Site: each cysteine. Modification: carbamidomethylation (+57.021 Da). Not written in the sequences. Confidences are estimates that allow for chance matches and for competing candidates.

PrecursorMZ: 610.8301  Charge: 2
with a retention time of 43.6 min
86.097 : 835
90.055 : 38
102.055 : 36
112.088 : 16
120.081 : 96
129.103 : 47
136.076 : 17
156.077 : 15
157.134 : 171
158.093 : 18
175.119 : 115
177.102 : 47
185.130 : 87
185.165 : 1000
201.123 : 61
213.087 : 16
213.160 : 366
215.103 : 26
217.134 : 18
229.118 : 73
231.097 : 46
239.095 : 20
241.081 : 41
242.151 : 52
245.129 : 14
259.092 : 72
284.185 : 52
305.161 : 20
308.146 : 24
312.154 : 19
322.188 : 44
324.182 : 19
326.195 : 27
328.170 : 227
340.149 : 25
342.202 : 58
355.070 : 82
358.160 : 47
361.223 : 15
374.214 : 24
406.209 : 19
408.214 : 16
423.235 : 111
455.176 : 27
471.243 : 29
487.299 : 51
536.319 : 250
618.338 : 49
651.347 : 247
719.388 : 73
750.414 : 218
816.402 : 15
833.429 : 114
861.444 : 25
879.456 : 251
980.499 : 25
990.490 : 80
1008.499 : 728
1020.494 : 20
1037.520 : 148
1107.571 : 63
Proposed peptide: LVEEVDLTFR
Assignment confidence: confident
PTMs: none
Precursor error: +0.6 ppm
Share of listed intensity explained: 76%
Cleavages seen: 9 of 9
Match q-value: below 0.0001
From protein: Serine/threonine protein kinase (MXAN_7371, Q1CVU5)
Protein positions: 76-85
Species: Myxococcus xanthus
Observed mass: 1219.646 Da
Order not fixed by the main ion series: none
Annotated peaks:
175.119	y1
322.188	y2
423.235	y3
536.319	y4
651.347	y5
750.414	y6
879.456	y7
1008.499	y8
1107.571	y9
213.160	b2
342.202	b3
471.243	b4
158.093	y1-17
305.161	y2-17
406.209	y3-17
861.444	y7-18
990.490	y8-18
185.165	a2
201.123	int(VE-28)
215.103	int(VD)
229.118	int(VE)
231.097	int(EE-28)
241.081	int(EE-18)
259.092	int(EE)
340.149	int(VEE-18)
358.160	int(VEE)
86.097	immonium L/I
102.055	immonium E
112.088	immonium R-17
120.081	immonium F

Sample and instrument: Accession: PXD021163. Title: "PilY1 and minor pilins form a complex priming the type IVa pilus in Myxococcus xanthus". Sample organism: Myxococcus xanthus DK 1622. Recorded for this sample: strain: DK1622 derivative. The protease used was trypsin. Source instrument: Q Exactive.